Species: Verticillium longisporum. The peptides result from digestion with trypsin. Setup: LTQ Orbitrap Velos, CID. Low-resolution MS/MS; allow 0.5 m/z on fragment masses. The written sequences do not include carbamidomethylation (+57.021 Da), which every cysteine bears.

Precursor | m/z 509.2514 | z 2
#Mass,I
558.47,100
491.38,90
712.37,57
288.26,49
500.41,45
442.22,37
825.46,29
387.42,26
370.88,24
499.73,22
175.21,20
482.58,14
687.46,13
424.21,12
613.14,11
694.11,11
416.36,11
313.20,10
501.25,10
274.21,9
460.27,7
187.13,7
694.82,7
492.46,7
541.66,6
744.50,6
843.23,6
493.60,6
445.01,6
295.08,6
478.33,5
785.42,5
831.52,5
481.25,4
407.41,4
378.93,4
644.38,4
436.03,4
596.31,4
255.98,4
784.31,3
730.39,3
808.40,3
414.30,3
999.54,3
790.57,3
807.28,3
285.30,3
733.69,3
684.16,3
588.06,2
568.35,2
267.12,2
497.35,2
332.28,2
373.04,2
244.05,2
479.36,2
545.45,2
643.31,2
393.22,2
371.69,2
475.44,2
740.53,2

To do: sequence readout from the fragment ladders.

The precursor at m/z 509.2514, charge 2+, has a neutral mass of 1016.488 Da.

Stepping through the y ions from the C-terminus, beginning from water plus a proton (19.018):
y1 175.21: +156.19 = R
y2 288.26: +113.05 = L/I
y3 387.42: +99.16 = V
y5 558.47: +171.05 = a mass that would fit G + N
y6 687.46: +128.99 = E
y7 744.50: +57.04 = G
y8 831.52: +87.02 = S
Gap between the last y ion and the whole peptide (MH+): 185.98 = a mass that would fit W, or A + D, or E + G, or S + V

b ladder, read from the N-terminal end, beginning with a proton (1.007):
b ion 187.13: +186.12 = a mass that would fit W, or A + D, or E + G, or S + V
b ion 274.21: +87.08 = S
b ion 460.27: +186.06 = a mass that would fit W, or A + D, or E + G, or S + V
b ion 730.39: +270.12 = a mass that would fit N + R
Subtracting water and the last b ion from MH+: 269.09 = a mass that would fit L/I + R

Partial sequence: {186.12}SGE{171.05}VLR. Leu and Ile weigh the same, so both are written L.

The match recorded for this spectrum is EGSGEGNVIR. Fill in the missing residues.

EG accounts for the 186.12 gap (calc. 186.064).
GN accounts for the 171.05 gap (calc. 171.064).
Total: 1016.489 Da calculated, 1016.488 Da from the precursor.

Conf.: 99%
Ion assignments: 175.21 = y1, 187.13 = b2, 274.21 = b3, 288.26 = y2, 313.20 = b4-H2O, 387.42 = y3, 416.36 = y8++, 442.22 = b5-H2O, 460.27 = b5, 500.41 = p-H2O++, 558.47 = y5, 687.46 = y6, 712.37 = b8-H2O, 730.39 = b8, 744.50 = y7, 825.46 = b9-H2O, 831.52 = y8